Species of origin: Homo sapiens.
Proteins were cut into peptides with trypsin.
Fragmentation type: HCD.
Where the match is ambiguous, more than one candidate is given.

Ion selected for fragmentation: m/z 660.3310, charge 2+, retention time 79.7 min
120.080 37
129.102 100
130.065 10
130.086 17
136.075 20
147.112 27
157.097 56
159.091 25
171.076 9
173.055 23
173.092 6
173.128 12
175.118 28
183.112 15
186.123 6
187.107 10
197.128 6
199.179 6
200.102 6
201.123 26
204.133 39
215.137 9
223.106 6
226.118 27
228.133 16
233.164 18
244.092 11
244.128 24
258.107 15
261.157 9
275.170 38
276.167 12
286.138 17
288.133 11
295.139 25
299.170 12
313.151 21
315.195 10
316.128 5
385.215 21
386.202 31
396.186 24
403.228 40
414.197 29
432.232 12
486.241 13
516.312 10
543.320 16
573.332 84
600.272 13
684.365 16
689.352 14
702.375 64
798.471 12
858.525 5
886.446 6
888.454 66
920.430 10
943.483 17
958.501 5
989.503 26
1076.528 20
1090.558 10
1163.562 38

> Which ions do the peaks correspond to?
mz,ion
147.112,y(1)
204.133,y(2)
275.170,y(3)
403.228,y(4)
516.312,y(5)
573.332,y(6)
702.375,y(7)
888.454,y(8)
989.503,y(9)
1076.528,y(10)
1163.562,y(11)
157.097,b(1)
244.128,b(2)
130.086,y(1)-NH3
186.123,y(2)-H2O
187.107,y(2)-NH3
385.215,y(4)-H2O
386.202,y(4)-NH3
684.365,y(7)-H2O
226.118,b(2)-H2O
313.151,b(3)-H2O
414.197,b(4)-H2O
600.272,b(5)-H2O
129.102,a(1)
200.102,internal QA
288.133,internal TW
299.170,internal GIQ
316.128,internal WE
159.091,immonium W

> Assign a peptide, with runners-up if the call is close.
(carb)-LSSTWEGIQAGK (prob. 99%)

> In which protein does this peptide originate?
Transaldolase (TALDO1, P37837), residues 143 to 154.

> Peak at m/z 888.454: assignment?
m/z 888.454: y(8), the last 8 residues (WEGIQAGK), charge 1+.

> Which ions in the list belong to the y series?
y1, y2, y3, y4, y5, y6, y7, y8, y9, y10 and y11.

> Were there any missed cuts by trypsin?
It has none.